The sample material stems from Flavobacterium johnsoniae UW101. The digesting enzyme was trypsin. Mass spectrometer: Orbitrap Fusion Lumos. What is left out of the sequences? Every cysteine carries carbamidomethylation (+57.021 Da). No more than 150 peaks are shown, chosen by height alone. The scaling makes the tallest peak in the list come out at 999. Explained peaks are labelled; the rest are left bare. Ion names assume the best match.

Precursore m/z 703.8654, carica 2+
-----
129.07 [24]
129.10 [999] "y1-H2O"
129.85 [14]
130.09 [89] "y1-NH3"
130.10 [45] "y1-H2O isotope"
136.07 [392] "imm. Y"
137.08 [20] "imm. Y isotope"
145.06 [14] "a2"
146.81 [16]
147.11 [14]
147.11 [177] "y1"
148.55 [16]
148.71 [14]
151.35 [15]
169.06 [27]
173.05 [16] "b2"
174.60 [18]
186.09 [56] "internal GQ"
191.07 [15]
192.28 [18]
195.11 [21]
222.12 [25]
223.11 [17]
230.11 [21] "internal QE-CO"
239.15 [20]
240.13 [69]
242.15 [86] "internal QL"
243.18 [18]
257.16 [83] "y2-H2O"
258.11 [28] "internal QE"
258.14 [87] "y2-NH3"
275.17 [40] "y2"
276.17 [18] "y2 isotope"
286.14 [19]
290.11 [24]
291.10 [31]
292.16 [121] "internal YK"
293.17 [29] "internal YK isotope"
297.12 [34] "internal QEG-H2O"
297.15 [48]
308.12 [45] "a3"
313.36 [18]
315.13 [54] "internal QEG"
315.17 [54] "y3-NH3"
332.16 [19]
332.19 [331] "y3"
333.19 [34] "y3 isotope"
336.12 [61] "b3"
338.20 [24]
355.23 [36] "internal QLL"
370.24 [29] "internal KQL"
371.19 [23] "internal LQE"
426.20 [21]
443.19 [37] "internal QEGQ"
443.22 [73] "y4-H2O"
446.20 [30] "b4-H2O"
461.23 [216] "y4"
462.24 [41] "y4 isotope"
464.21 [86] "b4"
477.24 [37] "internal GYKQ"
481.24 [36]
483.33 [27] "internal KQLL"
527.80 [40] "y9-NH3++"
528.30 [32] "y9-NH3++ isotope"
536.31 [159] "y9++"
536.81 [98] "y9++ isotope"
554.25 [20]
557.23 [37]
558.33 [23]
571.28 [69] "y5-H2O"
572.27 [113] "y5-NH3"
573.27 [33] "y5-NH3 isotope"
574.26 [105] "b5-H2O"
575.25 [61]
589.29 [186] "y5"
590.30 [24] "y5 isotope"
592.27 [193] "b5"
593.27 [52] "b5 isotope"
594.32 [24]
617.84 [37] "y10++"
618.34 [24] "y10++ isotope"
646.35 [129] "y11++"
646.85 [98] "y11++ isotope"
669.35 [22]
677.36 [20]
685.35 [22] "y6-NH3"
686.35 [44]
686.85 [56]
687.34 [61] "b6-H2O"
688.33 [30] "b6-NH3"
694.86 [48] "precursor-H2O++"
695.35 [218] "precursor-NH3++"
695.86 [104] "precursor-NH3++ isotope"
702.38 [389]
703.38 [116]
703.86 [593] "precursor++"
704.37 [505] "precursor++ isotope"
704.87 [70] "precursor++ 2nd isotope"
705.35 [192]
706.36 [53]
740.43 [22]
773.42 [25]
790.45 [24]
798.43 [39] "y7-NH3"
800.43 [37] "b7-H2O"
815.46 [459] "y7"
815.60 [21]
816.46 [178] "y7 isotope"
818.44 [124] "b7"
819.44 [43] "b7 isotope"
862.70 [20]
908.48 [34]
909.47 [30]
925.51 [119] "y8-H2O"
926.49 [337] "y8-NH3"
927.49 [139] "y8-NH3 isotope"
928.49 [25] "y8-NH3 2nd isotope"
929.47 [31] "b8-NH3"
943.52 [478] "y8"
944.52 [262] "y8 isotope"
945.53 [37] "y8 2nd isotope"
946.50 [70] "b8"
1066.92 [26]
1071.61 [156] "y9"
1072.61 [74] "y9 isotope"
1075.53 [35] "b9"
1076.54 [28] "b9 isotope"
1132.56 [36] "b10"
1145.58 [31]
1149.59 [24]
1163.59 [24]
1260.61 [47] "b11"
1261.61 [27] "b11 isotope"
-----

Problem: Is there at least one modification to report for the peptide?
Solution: The answer is yes: deamidation on N1.

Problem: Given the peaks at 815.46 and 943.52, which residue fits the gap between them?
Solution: It works out to 128.06, which fits glutamine (Q) (residue mass 128.06).

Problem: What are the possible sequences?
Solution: N(+0.98)GYKQLLQEGQK
Certainty: 0.99

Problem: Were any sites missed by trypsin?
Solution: Cleavage did not occur after K4; the total is 1.

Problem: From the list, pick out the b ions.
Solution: b2, b3, b4, b5, b7, b8, b9, b10 and b11.